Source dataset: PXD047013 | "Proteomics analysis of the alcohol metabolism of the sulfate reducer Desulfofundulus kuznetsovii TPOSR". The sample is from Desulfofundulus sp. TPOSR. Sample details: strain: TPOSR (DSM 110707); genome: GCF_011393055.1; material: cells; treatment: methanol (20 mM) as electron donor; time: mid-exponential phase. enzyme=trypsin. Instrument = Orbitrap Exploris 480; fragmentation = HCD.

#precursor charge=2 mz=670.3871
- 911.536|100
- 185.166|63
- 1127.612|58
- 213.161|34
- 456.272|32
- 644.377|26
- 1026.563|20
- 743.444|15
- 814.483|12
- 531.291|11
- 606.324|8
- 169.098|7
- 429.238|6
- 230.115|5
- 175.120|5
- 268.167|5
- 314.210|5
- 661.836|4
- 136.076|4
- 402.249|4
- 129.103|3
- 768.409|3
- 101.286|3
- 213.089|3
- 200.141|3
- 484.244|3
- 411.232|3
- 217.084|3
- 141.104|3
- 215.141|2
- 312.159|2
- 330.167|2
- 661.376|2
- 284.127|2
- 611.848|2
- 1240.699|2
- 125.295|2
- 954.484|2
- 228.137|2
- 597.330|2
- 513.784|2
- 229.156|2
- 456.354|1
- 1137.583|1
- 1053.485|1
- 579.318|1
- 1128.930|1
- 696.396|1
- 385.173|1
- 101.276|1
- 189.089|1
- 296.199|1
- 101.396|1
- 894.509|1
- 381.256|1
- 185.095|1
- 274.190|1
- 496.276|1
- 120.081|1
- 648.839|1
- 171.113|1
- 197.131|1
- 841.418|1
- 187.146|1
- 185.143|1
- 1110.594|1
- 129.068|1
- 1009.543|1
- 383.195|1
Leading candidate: VITDPAVIEQVR (prob. 0.99)
Modified residues: none; Molecular formula: C59H102N16O19; Calculated mass: 1338.7507 Da; Mass error: +6.7 ppm; Protein: Uncharacterized conserved protein, DUF1015 family (SAMN02745219_02445, A0A1M6IWM8); Residues: 189-200; Termini: one end was not made by the enzyme
Annotated peaks: PA-CO internal at 141.104, PA internal at 169.098, AV internal at 171.113, y_1 at 175.120, DP-CO internal at 185.095, a_2 at 185.166, IT-CO internal at 187.146, TD-CO internal at 189.089, IT-H2O internal at 197.131, QV-CO internal at 200.141, DP internal at 213.089, b_2 at 213.161, IT internal at 215.141, TD internal at 217.084, QV internal at 228.137, PAV internal at 268.167, y_2 at 274.190, DPA internal at 284.127, b_3-H2O at 296.199, ITD-H2O internal at 312.159, b_3 at 314.210, ITD internal at 330.167, DPAV internal at 383.195, TDPA internal at 385.173, y_3 at 402.249, b_4 at 429.238, y_8(2+) at 456.272, y_9(2+) at 513.784, y_4 at 531.291, b_6-H2O at 579.318, b_6 at 597.330, y_11-H2O(2+) at 611.848, y_5 at 644.377, prec-H2O(2+) at 661.376, b_7 at 696.396, y_6 at 743.444, y_7 at 814.483, y_8-NH3 at 894.509, y_8 at 911.536, y_9-NH3 at 1009.543, y_9 at 1026.563, y_10-NH3 at 1110.594, y_10 at 1127.612, y_11 at 1240.699